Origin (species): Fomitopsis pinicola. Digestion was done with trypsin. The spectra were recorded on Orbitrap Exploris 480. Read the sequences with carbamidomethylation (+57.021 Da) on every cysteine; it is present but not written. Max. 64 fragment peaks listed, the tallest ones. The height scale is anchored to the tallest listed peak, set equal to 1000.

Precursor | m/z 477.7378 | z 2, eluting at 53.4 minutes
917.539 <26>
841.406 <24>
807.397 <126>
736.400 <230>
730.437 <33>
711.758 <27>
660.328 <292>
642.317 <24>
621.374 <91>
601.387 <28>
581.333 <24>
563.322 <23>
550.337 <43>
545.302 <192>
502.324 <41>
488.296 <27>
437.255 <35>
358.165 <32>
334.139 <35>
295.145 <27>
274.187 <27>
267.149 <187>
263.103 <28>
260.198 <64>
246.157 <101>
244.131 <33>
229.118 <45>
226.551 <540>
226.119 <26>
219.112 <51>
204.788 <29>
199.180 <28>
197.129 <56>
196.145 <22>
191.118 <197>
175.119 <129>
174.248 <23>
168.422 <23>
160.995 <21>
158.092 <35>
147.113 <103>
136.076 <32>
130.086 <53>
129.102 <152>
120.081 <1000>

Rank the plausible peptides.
{"FFDGLEAR": "99%"}

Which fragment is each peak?
120.081 immonium F
660.328 y6
545.302 y5
267.149 a2
175.119 y1
807.397 y7
246.157 y2
158.092 y1-NH3
358.165 y3-NH3
263.103 int(FD)
295.145 b2
642.317 y6-H2O

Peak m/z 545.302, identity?
At m/z 545.302: y5, corresponding to the last 5 residues (GLEAR), charge 1+.

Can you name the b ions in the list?
b2.

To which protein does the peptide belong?
Dolichyl-diphosphooligosaccharide--protein glycosyltransferase subunit WBP1 (DAEQUDRAFT_702167, A0A165TVN3, Daedalea quercina), residues 43 to 50; number of other genes with the same peptide: 1.